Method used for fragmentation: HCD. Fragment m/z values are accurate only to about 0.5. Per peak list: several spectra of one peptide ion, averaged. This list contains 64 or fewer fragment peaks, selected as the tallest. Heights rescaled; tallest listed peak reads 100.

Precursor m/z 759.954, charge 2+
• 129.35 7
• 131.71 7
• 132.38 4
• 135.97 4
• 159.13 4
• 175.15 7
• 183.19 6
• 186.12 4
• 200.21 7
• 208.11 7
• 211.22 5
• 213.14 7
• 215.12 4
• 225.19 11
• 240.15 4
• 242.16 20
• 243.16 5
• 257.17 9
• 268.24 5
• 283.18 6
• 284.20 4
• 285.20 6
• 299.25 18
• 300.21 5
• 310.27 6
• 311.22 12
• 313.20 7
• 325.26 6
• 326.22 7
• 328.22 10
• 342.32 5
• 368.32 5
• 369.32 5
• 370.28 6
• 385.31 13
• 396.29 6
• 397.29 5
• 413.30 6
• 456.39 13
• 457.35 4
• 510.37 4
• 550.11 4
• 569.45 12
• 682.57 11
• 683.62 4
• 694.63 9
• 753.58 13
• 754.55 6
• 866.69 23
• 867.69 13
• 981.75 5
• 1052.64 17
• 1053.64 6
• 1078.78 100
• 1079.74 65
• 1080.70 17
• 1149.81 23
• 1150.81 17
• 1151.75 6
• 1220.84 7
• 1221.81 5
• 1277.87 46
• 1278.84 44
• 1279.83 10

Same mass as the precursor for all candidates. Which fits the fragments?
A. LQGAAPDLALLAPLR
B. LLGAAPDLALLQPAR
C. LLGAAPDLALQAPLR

Answer: A

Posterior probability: 99%
Peaks accounted for: 175.15 is y1, 225.19 is b2-NH3, 242.16 is b2, 299.25 is b3, 342.32 is a4, 368.32 is y3-NH3, 370.28 is b4, 385.31 is y3, 413.30 is a5, 456.39 is y4, 457.35 is y4 isotope, 510.37 is a6, 569.45 is y5, 682.57 is y6, 683.62 is y6 isotope, 694.63 is y14-H2O++, 753.58 is y7, 754.55 is y7 isotope, 866.69 is y8, 867.69 is y8 isotope, 981.75 is y9, 1078.78 is y10, 1079.74 is y10 isotope, 1149.81 is y11, 1150.81 is y11 isotope, 1220.84 is y12, 1221.81 is y12 isotope, 1277.87 is y13, 1278.84 is y13 isotope